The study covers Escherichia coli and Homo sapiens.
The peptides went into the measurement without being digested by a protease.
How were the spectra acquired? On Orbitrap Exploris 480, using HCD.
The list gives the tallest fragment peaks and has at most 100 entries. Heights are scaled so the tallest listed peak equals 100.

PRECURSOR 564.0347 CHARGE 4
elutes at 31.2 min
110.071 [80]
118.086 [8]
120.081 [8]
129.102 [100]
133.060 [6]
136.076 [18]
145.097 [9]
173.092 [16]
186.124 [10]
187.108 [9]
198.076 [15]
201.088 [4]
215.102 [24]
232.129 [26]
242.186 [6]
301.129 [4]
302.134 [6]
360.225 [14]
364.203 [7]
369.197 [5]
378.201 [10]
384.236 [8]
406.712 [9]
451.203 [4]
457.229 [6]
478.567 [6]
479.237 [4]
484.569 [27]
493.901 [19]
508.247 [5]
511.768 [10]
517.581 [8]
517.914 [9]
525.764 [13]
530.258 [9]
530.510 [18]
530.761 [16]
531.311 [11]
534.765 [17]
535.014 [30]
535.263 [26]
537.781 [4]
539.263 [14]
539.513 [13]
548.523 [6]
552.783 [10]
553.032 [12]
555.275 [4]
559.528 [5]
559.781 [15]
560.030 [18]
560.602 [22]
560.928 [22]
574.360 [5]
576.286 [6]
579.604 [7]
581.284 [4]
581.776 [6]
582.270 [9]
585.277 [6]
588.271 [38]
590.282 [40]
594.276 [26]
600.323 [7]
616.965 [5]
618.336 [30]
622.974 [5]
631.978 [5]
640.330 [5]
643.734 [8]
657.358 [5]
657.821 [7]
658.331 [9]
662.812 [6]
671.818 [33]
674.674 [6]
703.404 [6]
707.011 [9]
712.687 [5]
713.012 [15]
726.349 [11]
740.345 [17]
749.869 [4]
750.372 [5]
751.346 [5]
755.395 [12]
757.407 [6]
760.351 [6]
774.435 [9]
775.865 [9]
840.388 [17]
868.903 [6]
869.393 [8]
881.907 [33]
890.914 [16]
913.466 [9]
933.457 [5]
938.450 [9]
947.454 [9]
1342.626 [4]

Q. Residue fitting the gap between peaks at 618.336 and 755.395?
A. The gap amounts to 137.059; the matching residue is histidine (H) at residue mass 137.059.

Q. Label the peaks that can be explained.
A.
118.086 y1+ +V
232.129 y2+ +N
360.225 y3+ +K
574.360 y5+ +TI
703.404 y6+ +E
774.435 y7+ +A
537.781 y9++ +YH
749.869 y13++
384.236 b3+ +RLN
618.336 b5+ +FS
755.395 b6+ +H
378.201 b6++
406.712 b7++ +G
913.466 b8+ +T
525.764 b9++ +H
590.282 b10++ +E
1342.626 b11+ +Y
671.818 b11++
740.345 b12++ +H
493.901 b12+++
775.865 b13++ +A
517.581 b13+++
840.388 b14++ +E
890.914 b15++ +T
594.276 b15+++
947.454 b16++ +I
631.978 b16+++
674.674 b17+++ +K
712.687 b18+++ +N
215.102 y2-NH3+
757.407 y7-NH3+
600.323 b5-H2O+
369.197 b6-H2O++
581.284 b10-H2O++
581.776 b10-NH3++
662.812 b11-H2O++
881.907 b15-H2O++
938.450 b16-H2O++
559.528 parent-H2O++++
559.781 parent-NH3++++
173.092 internal AE-CO
201.088 internal AE
242.186 internal IK
301.129 internal YH
302.134 internal AET
110.071 imm H
120.081 imm F
136.076 imm Y
517.914 b13+++ iso1
560.030 parent-NH3++++ iso1
750.372 y13++ iso1

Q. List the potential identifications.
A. RLNFSHGTHEYHAETIKNV
Estimated confidence: confident

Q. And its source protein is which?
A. Pyruvate kinase PKM (PKM, P14618, Homo sapiens), residues 73 to 91.

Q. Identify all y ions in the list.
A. y1, y2, y3, y5, y6, y7, y9 and y13.

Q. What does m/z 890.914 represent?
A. At m/z 890.914 the ion is b15++, which denotes the first 15 residues (RLNFSHGTHEYHAET), charge 2+.